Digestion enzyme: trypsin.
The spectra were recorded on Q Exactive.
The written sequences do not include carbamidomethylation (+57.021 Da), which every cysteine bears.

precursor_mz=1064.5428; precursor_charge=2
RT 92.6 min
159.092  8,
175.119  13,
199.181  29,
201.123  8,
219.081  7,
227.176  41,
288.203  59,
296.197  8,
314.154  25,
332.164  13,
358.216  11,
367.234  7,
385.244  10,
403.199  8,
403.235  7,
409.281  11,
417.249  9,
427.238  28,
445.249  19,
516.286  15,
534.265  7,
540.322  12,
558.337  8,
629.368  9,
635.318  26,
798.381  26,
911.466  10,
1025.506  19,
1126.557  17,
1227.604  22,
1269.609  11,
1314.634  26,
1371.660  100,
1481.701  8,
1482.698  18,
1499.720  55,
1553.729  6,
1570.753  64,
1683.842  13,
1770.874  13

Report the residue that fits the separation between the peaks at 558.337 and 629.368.
Gap: 71.031 | Match: alanine (A) | Residue mass: 71.037

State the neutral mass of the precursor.
The expression (m/z − 1.00728) × 2 evaluates to 2127.071 Da.

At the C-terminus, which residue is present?
R, arginine.

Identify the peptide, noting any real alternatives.
1) IIMSLAQGSTTNLYTMDLR | 99%

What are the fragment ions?
175.119	y1
288.203	y2
403.235	y3
635.318	y5
798.381	y6
911.466	y7
1025.506	y8
1126.557	y9
1227.604	y10
1314.634	y11
1371.660	y12
1499.720	y13
1570.753	y14
1683.842	y15
1770.874	y16
227.176	b2
358.216	b3
445.249	b4
558.337	b5
629.368	b6
1481.701	y13-H2O
1482.698	y13-NH3
1553.729	y14-NH3
427.238	b4-H2O
540.322	b5-H2O
199.181	a2
201.123	internal SL
219.081	internal MS
314.154	internal IMS-H2O
332.164	internal IMS
403.199	internal MSLA